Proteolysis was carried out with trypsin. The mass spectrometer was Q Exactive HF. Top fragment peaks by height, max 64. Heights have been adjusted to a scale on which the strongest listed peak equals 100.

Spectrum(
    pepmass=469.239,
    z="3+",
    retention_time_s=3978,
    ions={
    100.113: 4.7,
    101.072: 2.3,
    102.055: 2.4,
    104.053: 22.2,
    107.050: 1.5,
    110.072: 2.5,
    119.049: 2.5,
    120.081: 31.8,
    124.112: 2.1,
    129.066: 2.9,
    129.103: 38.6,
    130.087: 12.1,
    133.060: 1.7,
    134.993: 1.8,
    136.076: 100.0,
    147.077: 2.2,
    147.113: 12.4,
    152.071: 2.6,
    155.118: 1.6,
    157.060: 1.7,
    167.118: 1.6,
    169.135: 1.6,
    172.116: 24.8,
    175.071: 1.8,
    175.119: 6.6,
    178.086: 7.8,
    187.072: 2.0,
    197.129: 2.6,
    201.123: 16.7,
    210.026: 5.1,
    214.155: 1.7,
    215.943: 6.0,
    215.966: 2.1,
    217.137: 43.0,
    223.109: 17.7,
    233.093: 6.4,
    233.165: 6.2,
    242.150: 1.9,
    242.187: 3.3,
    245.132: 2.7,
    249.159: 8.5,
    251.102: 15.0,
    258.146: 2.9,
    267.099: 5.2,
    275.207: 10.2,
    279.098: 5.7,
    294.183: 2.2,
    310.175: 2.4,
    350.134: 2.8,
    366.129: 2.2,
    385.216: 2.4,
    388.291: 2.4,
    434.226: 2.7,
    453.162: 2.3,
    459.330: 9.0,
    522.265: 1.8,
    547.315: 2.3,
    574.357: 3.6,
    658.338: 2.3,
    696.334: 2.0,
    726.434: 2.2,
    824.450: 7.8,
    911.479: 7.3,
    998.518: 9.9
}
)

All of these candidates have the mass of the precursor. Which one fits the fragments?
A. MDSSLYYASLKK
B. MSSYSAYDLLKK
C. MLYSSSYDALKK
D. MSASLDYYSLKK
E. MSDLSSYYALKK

C, that is, MLYSSSYDALKK. The counts of b and y ions that match are 3 for A, 3 for B, 9 for C, 3 for D and 4 for E.

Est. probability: 99%
Fragment matches: 104.053 = immonium M; 129.103 = y1-H2O; 130.087 = y1-NH3; 136.076 = immonium Y; 147.077 = internal-SS-CO; 147.113 = y1; 157.060 = internal-SS-H2O; 175.071 = internal-SS; 187.072 = internal-DA; 217.137 = a2; 223.109 = internal-YS-CO; 233.093 = internal-YS-H2O; 242.187 = internal-LK; 245.132 = b2; 251.102 = internal-YS; 275.207 = y2; 279.098 = internal-YD; 350.134 = internal-YDA; 366.129 = internal-SYD; 388.291 = y3; 453.162 = internal-SSYD; 459.330 = y4; 574.357 = y5; 824.450 = y7; 911.479 = y8; 998.518 = y9